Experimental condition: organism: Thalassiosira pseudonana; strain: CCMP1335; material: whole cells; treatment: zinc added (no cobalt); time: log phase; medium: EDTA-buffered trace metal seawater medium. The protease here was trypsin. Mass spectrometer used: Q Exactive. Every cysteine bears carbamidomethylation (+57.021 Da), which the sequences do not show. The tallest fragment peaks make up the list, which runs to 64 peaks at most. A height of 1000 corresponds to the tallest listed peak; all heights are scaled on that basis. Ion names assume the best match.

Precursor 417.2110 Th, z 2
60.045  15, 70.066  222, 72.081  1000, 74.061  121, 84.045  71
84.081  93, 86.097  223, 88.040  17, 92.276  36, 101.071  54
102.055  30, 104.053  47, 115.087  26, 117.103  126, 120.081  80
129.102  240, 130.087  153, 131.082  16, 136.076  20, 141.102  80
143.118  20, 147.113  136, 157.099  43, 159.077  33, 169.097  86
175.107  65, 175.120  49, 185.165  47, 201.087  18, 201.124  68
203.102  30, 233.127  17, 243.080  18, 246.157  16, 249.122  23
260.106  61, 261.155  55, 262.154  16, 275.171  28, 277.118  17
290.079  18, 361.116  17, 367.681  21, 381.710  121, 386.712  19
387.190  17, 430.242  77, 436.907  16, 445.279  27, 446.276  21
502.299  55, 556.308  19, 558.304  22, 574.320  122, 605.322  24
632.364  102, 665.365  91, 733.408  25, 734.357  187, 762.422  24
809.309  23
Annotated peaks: 147.113 -> y1; 261.155 -> y2; 445.279 -> y4; 574.320 -> y5; 734.357 -> y6; 367.681 -> y6++; 260.106 -> b2; 129.102 -> y1-H2O; 130.087 -> y1-NH3; 556.308 -> y5-H2O; 201.087 -> internal EA; 290.079 -> internal CE; 361.116 -> internal CEA; 72.081 -> immonium V; 84.045 -> immonium E-H2O; 84.081 -> immonium K-NH3; 86.097 -> immonium L/I; 102.055 -> immonium E
Best match: VCEALNK [0.98]
Modified residues: only the fixed ones; Molecular formula: C34H60N10O12S; Error: -4.6 ppm; Cleavages seen: 5 of 6; Protein match: Uncharacterized protein (THAPSDRAFT_10661, B8CE63); Position in protein: 306-312; Neutral mass: 832.407 Da; Stretches of unproven order: A4-L5